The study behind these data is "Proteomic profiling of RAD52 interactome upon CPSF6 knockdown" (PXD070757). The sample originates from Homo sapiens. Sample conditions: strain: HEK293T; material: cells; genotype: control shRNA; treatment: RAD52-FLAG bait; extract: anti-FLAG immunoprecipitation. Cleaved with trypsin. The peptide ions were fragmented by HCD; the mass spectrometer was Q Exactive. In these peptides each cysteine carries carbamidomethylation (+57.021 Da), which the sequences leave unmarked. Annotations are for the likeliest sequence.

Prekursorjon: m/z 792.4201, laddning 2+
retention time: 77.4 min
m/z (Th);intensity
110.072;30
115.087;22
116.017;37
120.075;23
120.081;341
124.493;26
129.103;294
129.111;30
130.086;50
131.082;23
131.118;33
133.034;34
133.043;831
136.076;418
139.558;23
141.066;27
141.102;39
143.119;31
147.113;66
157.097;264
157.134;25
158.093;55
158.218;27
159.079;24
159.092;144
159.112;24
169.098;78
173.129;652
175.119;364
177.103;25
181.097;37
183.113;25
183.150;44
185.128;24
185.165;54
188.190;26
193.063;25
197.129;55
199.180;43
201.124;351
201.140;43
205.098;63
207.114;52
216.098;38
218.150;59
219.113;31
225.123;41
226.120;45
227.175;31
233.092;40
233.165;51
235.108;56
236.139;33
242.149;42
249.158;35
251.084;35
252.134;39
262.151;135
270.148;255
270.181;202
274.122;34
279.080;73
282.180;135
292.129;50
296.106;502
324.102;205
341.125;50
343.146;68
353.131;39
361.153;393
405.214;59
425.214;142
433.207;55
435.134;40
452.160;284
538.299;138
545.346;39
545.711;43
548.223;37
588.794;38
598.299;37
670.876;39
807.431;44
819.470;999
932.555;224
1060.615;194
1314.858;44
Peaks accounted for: {"175.119": "y1 +R", "262.151": "y2 +S", "425.214": "y3 +Y", "538.299": "y4 +L", "819.470": "y7 +PAL", "932.555": "y8 +L", "1060.615": "y9 +Q", "201.124": "b2 +SL", "361.153": "b3 +C", "158.093": "y1-NH3", "183.113": "b2-H2O", "343.146": "b3-H2O", "173.129": "a2", "141.102": "int PA-CO", "157.134": "int AL-CO", "169.098": "int PA", "185.128": "int AL", "199.180": "int LL-CO", "227.175": "int LL", "242.149": "int QL", "274.122": "int LC", "282.180": "int LPA", "292.129": "int YQ", "296.106": "int CY-CO", "324.102": "int CY", "405.214": "int YQL", "452.160": "int CYQ", "133.043": "immonium C(cam)", "136.076": "immonium Y"}
Proposed sequence: SLCYQLPALLYSR (0.90)
Monoisotopic mass: 1582.8177 Da
Precursor mass error: +5.0 ppm
Intensity explained: 65%
Bonds covered: 9 of 12
Protein match: ATP-dependent DNA helicase Q4 (RECQL4, O94761)
Protein positions: 509-521
Species: Homo sapiens